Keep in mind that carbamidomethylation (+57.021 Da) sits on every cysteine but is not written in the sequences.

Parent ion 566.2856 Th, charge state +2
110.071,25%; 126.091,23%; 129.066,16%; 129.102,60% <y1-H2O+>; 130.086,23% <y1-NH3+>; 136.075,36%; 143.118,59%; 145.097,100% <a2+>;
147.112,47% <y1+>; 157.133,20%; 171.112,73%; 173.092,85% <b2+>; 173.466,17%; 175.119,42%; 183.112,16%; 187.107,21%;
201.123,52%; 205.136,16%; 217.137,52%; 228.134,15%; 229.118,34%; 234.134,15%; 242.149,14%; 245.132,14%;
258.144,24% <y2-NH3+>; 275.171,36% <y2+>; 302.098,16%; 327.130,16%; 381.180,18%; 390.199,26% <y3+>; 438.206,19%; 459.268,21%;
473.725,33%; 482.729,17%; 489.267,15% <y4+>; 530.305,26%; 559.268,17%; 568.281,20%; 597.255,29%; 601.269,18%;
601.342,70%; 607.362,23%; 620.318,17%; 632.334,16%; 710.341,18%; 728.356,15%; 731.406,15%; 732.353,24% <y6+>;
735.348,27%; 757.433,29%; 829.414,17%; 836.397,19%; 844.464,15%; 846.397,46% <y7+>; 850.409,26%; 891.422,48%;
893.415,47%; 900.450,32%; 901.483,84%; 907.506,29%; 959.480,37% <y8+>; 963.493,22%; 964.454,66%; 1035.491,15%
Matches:
  ATLNNEVDQK: 80%
  TALNNEVDQK: 10%
Precursor neutral mass: 1130.557 Da

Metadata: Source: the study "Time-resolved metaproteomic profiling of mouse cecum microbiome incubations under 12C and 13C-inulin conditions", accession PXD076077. The digest was prepared with trypsin. The measurements used Orbitrap Fusion as the mass spectrometer and HCD for fragmentation.